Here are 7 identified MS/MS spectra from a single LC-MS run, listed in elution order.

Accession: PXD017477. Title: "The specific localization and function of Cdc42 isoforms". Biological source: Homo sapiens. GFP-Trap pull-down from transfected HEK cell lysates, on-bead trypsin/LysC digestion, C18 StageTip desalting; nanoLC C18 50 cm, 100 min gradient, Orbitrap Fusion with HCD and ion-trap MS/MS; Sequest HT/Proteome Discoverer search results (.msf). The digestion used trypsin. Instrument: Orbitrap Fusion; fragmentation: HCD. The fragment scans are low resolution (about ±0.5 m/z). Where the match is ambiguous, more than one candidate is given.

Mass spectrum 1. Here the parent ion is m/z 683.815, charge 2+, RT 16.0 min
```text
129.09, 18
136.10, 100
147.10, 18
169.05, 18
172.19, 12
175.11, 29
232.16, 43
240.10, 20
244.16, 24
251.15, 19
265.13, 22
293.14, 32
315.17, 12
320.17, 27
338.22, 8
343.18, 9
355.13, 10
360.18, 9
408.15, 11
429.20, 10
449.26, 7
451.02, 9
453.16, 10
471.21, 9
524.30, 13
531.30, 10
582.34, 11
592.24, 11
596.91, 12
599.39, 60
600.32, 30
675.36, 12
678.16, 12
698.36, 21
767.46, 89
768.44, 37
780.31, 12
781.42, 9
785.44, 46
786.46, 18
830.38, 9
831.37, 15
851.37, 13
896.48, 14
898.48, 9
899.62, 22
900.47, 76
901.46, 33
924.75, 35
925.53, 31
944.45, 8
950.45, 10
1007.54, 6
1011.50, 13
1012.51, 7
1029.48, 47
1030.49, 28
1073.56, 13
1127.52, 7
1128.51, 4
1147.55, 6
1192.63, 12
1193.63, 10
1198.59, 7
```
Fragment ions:
y1 +R: 175.11
y2 +Y: 338.22
y6: 768.44
y7 +Q: 896.48
b2 +CF: 251.15
b4 +GY: 471.21
b5 +Q: 599.39
b9: 1029.48
b10 +Y: 1192.63
b10^2+: 596.91
y2-18: 320.17
y3-17: 449.26
b4-18: 453.16
b5-17: 582.34
b9-18: 1011.50
Y immonium: 136.10
b5 iso1: 600.32
b9 iso1: 1030.49
b10 iso1: 1193.63
Suggested sequence: CFGYQSKSQYR
Confidence: very likely, 90%
Next best: none close

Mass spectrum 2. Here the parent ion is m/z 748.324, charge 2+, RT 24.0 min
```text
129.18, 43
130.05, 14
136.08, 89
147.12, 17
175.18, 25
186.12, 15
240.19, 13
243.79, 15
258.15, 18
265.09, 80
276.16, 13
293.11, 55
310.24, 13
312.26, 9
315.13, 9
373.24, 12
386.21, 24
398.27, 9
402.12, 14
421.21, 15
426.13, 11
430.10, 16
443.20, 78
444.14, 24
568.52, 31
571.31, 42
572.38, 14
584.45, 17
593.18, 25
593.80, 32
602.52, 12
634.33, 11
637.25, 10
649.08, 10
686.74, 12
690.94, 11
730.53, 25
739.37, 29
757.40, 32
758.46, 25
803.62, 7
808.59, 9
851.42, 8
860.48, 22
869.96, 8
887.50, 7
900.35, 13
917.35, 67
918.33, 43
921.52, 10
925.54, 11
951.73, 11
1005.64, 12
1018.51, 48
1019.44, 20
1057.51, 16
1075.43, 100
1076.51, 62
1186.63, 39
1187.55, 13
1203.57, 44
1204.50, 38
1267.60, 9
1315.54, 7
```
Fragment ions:
y1 +R: 175.18
y3 +PN: 386.21
y4 +G: 443.20
y5 +Q: 571.31
y6 +W: 757.40
y7 +C: 860.48
y8 +G: 917.35
y9 +T: 1018.51
y10 +G: 1075.43
y11 +Q: 1203.57
y11^2+: 602.52
b2 +YE: 293.11
b3 +Q: 421.21
y8-17: 900.35
y10-18: 1057.51
y12-17: 1315.54
a2: 265.09
y4 iso1: 444.14
y5 iso1: 572.38
y8 iso1: 918.33
y9 iso1: 1019.44
y10 iso1: 1076.51
y11 iso1: 1204.50
Suggested sequence: YEQGTGCWQGPNR
Confidence: very likely, 90%
Next best: none close

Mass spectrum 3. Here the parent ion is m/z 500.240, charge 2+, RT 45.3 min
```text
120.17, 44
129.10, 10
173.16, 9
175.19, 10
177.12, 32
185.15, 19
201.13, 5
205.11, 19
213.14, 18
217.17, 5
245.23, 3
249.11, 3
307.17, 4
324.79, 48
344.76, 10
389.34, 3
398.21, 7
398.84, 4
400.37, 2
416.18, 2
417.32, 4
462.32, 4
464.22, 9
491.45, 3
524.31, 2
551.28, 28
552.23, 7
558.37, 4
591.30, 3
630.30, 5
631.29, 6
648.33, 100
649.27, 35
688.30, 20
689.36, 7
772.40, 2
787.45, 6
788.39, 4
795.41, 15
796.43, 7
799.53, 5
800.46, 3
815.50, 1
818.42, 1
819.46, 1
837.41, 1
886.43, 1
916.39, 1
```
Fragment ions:
y1 +R: 175.19
y4 +SCV: 464.22
y5 +S: 551.28
y6 +P: 648.33
y6^2+: 324.79
y7 +F: 795.41
y7^2+: 398.21
b2 +GF: 205.11
y6-18: 630.30
y6-17: 631.29
a2: 177.12
F immonium: 120.17
y5 iso1: 552.23
y6 iso1: 649.27
y7 iso1: 796.43
Suggested sequence: GFFPSSCVR
Confidence: very likely, 90%
Next best: none close

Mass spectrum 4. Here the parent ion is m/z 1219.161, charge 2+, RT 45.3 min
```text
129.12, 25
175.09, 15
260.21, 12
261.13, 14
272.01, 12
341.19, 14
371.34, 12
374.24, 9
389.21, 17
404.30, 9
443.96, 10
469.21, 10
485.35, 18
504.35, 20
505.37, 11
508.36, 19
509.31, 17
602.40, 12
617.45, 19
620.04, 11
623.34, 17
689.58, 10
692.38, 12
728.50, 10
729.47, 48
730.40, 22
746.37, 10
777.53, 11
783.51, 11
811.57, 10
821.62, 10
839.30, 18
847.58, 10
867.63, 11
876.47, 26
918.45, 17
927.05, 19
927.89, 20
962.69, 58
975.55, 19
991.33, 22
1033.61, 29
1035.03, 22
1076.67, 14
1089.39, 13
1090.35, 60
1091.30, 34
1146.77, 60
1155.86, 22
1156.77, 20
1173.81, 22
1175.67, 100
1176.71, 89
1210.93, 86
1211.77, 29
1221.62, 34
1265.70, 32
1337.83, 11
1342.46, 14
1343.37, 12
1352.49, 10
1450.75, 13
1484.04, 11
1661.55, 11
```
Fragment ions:
y2 +LK: 260.21
y4 +MI: 504.35
y5 +I: 617.45
y6 +E: 746.37
b3 +KEL: 371.34
b4 +H: 508.36
b5 +D: 623.34
b7 +SE: 839.30
b11: 1265.70
y1-18: 129.12
y6-18: 728.50
y6-17: 729.47
b6-18: 692.38
a7: 811.57
y6-17 iso1: 730.40
Suggested sequence: KELHDSEGQQLALNKEIMILK
Confidence: near certain, 99%
Next best: none close
Bond coverage: 9 of 20 | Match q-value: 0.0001 | Order taken from the database: K1-L3, S6-E7, G8-L11, A12-K15, M18-I19, L20-K21

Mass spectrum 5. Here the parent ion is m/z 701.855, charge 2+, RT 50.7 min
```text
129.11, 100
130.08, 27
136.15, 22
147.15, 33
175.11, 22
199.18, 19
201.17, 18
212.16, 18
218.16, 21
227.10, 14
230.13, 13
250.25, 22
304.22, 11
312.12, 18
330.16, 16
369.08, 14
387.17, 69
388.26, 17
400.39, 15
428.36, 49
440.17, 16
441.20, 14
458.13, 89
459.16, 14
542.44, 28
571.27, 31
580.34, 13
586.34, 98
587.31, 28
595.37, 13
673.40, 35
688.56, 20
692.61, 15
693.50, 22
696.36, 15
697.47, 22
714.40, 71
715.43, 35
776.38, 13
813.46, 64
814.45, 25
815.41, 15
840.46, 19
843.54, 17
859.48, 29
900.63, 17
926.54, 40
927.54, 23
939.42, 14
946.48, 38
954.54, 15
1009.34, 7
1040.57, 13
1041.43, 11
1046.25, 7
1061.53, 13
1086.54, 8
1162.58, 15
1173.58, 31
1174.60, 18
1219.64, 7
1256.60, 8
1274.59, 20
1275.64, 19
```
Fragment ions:
y1 +K: 147.15
y2 +C: 250.25
y7: 840.46
y8 +V: 939.42
y9 +F: 1086.54
y10 +S: 1173.58
y11 +T: 1274.59
b2 +KT: 230.13
b9: 1040.57
y1-18: 129.11
b2-18: 212.16
b9 iso1: 1041.43
y10 iso1: 1174.60
y11 iso1: 1275.64
Suggested sequence: KTSFVNFTDICK
Confidence: very likely, 90%
Next best: none close

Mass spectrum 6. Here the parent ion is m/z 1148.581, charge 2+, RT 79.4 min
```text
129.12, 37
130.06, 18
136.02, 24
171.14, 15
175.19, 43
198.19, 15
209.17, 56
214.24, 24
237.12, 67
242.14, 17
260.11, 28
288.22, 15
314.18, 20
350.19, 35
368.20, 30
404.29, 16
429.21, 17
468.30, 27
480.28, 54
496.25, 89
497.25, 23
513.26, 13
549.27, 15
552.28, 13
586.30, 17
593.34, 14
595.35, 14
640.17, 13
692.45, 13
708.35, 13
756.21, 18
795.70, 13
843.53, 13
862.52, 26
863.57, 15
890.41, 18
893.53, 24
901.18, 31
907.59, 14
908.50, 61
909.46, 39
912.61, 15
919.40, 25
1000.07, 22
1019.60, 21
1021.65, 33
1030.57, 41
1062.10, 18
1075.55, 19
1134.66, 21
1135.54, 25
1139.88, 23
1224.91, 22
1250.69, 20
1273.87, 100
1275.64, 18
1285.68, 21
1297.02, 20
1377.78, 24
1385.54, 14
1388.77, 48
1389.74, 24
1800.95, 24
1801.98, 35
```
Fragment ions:
y2 +LK: 260.11
y4 +GY: 480.28
y5 +D: 595.35
y6 +L: 708.35
y8 +PC: 908.50
y9 +L: 1021.65
y10 +I: 1134.66
y12 +KD: 1377.78
y15 +PYY: 1800.95
y15^2+: 901.18
b2 +HV: 237.12
b3 +M: 368.20
b4 +Q: 496.25
b5 +P: 593.34
b7 +YY: 919.40
b10 +KDI: 1275.64
b11 +L: 1388.77
b18^2+: 1075.55
y1-18: 129.12
y2-18: 242.14
y8-18: 890.41
b3-18: 350.19
a2: 209.17
a4: 468.30
a8: 1019.60
y17^2+ or b8-17: 1030.57
parent-18^2+: 1139.88
Y immonium: 136.02
b4 iso1: 497.25
y8 iso1: 909.46
b11 iso1: 1389.74
Suggested sequence: HVMQPYYKDILPCLDGYLK
Confidence: very likely, 90%
Next best: none close

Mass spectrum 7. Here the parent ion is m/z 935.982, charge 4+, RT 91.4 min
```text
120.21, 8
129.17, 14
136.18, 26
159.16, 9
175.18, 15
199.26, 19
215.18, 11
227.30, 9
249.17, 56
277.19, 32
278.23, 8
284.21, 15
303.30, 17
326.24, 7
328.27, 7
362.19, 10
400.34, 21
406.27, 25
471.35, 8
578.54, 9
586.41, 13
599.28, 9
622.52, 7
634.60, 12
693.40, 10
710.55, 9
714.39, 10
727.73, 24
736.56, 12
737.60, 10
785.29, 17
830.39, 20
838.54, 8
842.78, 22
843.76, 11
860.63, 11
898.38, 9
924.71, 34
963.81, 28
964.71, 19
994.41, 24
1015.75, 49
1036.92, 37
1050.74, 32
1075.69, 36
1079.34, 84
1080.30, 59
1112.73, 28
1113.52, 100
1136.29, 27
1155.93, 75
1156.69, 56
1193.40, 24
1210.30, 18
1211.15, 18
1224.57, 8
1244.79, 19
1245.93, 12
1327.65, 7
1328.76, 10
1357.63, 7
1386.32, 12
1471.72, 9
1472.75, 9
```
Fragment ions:
y1 +R: 175.18
y2 +K: 303.30
y13^2+: 785.29
y14^2+ +D: 842.78
y16^2+ +NQ: 963.81
y18^2+ +AC: 1050.74
y19^2+ +G: 1079.34
y21^2+ +DL: 1193.40
y28^3+: 1036.92
y30^3+ +LD: 1112.73
y31^3+ +E: 1155.93
y32^3+ +Y: 1210.30
b2 +LY: 277.19
b3 +E: 406.27
b11^2+: 622.52
b13 +ID: 1471.72
b13^2+: 736.56
a2: 249.17
b24-18^2+ or a12: 1328.76
Y immonium: 136.18
W immonium: 159.16
b13 iso1: 1472.75
Suggested sequence: LYELDGLREGPIDLGACNQDDWISAVRPVIEKR
Confidence: very likely, 90%
Next best: none close